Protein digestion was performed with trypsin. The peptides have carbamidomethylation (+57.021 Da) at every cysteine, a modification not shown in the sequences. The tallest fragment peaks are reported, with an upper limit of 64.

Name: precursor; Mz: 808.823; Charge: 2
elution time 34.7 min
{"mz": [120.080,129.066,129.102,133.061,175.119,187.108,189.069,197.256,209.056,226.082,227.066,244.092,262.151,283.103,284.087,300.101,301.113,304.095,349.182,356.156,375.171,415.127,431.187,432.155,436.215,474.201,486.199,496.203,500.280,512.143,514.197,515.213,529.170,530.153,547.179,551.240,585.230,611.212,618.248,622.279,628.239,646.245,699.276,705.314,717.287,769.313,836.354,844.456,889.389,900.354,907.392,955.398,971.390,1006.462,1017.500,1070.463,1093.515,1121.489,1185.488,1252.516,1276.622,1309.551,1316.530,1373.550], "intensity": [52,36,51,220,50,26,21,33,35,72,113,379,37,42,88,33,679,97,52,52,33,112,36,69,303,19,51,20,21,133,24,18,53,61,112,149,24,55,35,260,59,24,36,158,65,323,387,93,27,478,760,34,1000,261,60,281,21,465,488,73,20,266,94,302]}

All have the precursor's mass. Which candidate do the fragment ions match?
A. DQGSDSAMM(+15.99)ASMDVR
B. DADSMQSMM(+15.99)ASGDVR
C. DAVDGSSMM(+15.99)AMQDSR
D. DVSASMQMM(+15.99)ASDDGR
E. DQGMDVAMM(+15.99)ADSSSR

E - DQGMDVAMM(+15.99)ADSSSR. b and y ions with a match: 5 for A, 1 for B, 2 for C, 1 for D and 20 for E.

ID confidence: very high, 98%
What each peak is: 175.119 = y1; 189.069 = int(GM); 226.082 = b2-H2O; 227.066 = b2-NH3; 244.092 = b2; 262.151 = y2; 283.103 = b3-H2O; 284.087 = b3-NH3; 301.113 = b3; 304.095 = int(GMD); 349.182 = y3; 415.127 = b4-NH3; 432.155 = b4; 436.215 = y4; 486.199 = y9++; 529.170 = b5-H2O; 530.153 = b5-NH3; 547.179 = b5; 551.240 = y5; 622.279 = y6; 628.239 = b6-H2O; 646.245 = b6; 699.276 = b7-H2O; 705.314 = y7-CH4SO; 717.287 = b7; 769.313 = y7; 836.354 = y8-CH4SO; 900.354 = y8; 907.392 = y9-CH4SO; 971.390 = y9; 1006.462 = y10-CH4SO; 1070.463 = y10; 1121.489 = y11-CH4SO; 1185.488 = y11; 1309.551 = y13-CH4SO; 1316.530 = y12; 1373.550 = y13